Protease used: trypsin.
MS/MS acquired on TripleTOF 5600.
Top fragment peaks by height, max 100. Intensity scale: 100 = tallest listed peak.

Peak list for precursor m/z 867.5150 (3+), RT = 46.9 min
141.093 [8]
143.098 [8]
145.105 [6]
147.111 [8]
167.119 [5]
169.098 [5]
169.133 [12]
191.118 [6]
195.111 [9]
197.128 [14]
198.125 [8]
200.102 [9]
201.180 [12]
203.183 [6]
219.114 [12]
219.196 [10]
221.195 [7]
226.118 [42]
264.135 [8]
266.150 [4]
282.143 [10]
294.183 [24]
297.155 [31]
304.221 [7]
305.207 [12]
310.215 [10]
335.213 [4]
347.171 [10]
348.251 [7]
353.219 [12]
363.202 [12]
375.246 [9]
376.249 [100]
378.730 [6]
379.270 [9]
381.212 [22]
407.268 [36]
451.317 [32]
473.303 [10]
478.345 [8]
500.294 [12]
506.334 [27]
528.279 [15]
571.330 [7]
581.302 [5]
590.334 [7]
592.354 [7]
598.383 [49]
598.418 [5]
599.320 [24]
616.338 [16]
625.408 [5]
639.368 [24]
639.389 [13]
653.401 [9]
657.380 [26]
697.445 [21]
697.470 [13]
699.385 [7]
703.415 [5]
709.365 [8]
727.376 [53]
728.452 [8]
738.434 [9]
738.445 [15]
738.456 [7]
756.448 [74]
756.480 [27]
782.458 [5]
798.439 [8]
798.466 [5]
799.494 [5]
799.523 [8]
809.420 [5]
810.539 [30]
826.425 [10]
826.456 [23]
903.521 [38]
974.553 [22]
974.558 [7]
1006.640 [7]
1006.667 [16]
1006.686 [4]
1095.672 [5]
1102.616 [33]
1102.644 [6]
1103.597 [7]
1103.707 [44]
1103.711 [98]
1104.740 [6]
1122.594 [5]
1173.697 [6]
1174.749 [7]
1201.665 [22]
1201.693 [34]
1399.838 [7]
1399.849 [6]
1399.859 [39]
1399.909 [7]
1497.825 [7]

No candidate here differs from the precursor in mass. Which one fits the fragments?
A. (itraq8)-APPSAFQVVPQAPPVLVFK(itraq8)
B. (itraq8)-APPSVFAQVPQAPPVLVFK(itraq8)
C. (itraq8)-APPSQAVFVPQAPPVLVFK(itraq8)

Option: B; peptide: (itraq8)-APPSVFAQVPQAPPVLVFK(itraq8). Tally of matched b and y ions: 15 for A, 17 for B and 14 for C.

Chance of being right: 0.99
Labelled peaks: b1+ = 376.249, y7+ = 1103.711, b5+ = 756.448, y2+ = 598.383, internal PQ = 226.118, y10+ = 1399.859, b6+ = 903.521, b9+ = 1201.693, b8+ = 1102.616, y1+ = 451.317, internal PQA = 297.155, y4+ = 810.539, internal PPVLV = 506.334, b4+ = 657.380, internal PPSVFA = 599.320, internal PPV = 294.183, b4-H2O+ = 639.368, internal PPSV = 381.212, y3+ = 697.445, y6+ = 1006.667, internal PPSVF = 528.279, b5-H2O+ = 738.445, internal VP = 197.128, internal VP-CO = 169.133, internal FA = 219.114, b2+ = 473.303, internal PPS = 282.143, internal FAQ = 347.171, internal PP = 195.111, internal AQ = 200.102, internal PPVLVF = 653.401, internal PPS-H2O = 264.135, internal PQ-CO = 198.125, b12+ = 1497.825, a1+ = 348.251, y8+ = 1174.749, b7+ = 974.558, internal FA-CO = 191.118, a9+ = 1173.697, internal PP-CO = 167.119, internal AP = 169.098, internal APP = 266.150